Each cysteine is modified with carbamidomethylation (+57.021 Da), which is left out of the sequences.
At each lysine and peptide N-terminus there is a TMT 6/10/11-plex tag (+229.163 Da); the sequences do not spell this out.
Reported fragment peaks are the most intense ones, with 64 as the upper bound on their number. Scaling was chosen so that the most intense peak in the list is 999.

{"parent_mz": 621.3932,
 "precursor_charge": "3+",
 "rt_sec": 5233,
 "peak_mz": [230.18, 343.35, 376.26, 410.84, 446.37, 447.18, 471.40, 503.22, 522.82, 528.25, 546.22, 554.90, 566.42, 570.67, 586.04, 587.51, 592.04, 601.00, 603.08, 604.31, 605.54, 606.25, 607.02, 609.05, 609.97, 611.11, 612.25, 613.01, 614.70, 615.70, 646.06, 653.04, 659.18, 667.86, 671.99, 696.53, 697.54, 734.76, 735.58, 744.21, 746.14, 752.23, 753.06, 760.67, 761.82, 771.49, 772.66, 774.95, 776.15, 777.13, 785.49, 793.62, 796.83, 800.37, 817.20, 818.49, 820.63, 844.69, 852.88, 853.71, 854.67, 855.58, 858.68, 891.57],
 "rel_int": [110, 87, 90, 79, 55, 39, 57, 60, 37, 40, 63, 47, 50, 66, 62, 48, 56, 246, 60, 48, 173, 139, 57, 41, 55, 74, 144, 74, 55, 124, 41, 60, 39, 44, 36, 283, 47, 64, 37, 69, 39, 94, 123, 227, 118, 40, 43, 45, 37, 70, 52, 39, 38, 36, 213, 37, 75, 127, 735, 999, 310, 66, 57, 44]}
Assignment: LQGSGVSLASKK
Assignment confidence: very strong, 99%
Competing matches: -
Elemental formula: C74[13C]12H151N18[15N]3O23; Calculated mass: 1861.1605 Da; Bonds covered: 8 of 11; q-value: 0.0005; Protein: Neuroblast differentiation-associated protein AHNAK (AHNAK, Q09666); Order taken from the database: S4-V6, S10-K11
Ion assignments: 376.26 y1 +K, 820.63 y3 +SK, 891.57 y4 +A, 696.53 y10(2+), 760.67 y11(2+) +Q, 343.35 b1 +L, 471.40 b2 +Q, 528.25 b3 +G, 771.49 b6 +SGV, 858.68 b7 +S

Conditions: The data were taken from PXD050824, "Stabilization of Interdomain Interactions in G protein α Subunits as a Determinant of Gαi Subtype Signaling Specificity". The sample was taken from Homo sapiens. The digestion used trypsin. For these measurements the instrument was Orbitrap Fusion and fragmentation was done by CID. Fragment tolerance: 0.5 m/z.